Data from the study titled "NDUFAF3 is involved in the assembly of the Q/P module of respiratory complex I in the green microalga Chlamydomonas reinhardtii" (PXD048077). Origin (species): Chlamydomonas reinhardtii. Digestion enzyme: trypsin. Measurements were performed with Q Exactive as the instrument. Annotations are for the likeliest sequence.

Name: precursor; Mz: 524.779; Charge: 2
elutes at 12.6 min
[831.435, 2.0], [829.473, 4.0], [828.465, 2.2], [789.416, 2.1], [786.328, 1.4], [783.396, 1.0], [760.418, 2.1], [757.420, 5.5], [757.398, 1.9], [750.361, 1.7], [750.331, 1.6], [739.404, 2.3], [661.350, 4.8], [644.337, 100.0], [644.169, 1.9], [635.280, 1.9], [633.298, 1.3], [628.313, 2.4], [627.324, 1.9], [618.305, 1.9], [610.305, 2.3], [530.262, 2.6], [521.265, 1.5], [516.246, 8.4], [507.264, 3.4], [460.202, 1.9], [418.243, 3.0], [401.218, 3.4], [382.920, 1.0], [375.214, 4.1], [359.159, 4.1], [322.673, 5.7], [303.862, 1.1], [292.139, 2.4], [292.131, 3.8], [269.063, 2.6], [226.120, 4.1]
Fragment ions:
* 418.243 = y3
* 644.337 = y5
* 322.673 = y5²⁺
* 757.420 = y6
* 828.465 = y7
* 292.131 = b3
* 401.218 = y3-NH3
* 530.262 = y4-NH3
* 739.404 = y6-H2O
Interpretation: GYAIPEDRK - very strong, 98%
Modifications: none | Calculated mass: 1047.5349 Da | Intensity explained: 64% | Bond coverage: 4 of 8 | Observed mass: 1047.543 Da | Order taken from the database: G1-Y2, P5-E6, D7-K9